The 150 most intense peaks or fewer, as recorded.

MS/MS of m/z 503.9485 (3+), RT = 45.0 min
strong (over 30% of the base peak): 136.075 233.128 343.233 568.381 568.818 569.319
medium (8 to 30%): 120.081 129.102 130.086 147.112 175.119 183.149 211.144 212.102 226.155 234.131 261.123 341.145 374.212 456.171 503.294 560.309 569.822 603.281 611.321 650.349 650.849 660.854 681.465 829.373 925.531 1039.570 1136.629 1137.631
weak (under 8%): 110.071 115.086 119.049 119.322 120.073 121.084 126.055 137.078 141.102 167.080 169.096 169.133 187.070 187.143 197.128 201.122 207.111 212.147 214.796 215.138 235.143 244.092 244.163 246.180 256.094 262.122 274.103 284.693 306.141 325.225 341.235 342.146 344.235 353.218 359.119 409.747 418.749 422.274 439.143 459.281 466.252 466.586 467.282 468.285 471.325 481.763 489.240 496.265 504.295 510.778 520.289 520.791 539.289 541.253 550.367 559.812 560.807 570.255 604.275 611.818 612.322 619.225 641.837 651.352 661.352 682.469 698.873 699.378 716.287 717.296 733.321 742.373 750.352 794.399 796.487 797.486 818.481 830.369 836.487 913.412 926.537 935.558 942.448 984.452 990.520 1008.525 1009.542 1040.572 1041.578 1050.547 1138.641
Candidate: IPYPNEDLPKPVK
How sure: secure
PTMs: none
Formula: C71H112N16O20
Monoisotopic mass: 1508.8239 Da
Precursor mass error: -0.1 ppm
Matched intensity: 77%
Protein: Ubiquitin carboxyl-terminal hydrolase (100122689, A0A7M7TC85)
Residues: 123-135
Protein's organism: Nasonia vitripennis
Order not shown by the fragments: none
Annotated peaks:
y1 147.112
y2 246.180
y3 343.233
y4 471.325
y5 568.381
y5^2+ 284.693
y6 681.465
y6^2+ 341.235
y7 796.487
y8 925.531
y9 1039.570
y9^2+ 520.289
y10 1136.629
y10^2+ 568.818
y11^2+ 650.349
y12^2+ 698.873
y12^3+ 466.252
b2 211.144
b3 374.212
b7 829.373
b8 942.448
y1-H2O 129.102
y1-NH3 130.086
y3-H2O 325.225
y10-H2O^2+ 559.812
y10-NH3^2+ 560.309
y11-NH3^2+ 641.837
a2 183.149
int(PV-CO) 169.133
int(PV) 197.128
int(PN) 212.102
int(PK) 226.155
int(PY-CO) 233.128
int(NE) 244.092
int(PY) 261.123
int(PNE) 341.145
int(NED) 359.119
int(PKPV) 422.274
int(PNED) 456.171
int(PYPNED) 716.287
Imm-Y 136.075
Imm-Y M+1 137.078
b2 M+1 212.147
int(PY-CO) M+1 234.131
int(PNE) M+1 342.146
y3 M+1 344.235
y12^3+ M+1 466.586
y9^2+ M+1 520.791
y10-NH3^2+ M+1 560.807
y10^2+ M+1 569.319
y10^2+ M+2 569.822
y11^2+ M+1 650.849
y11^2+ M+2 651.352
y6 M+1 682.469
y12^2+ M+1 699.378
int(PYPNED) M+1 717.296
y7 M+1 797.486
b7 M+1 830.369
y8 M+1 926.537
y9 M+1 1040.572
y9 M+2 1041.578
y10 M+1 1137.631
y10 M+2 1138.641

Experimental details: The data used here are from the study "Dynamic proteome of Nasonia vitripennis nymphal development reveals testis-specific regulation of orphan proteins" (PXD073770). In terms of species, the sample is from Nasonia vitripennis. Enzyme: trypsin. Instrument: Q Exactive HF.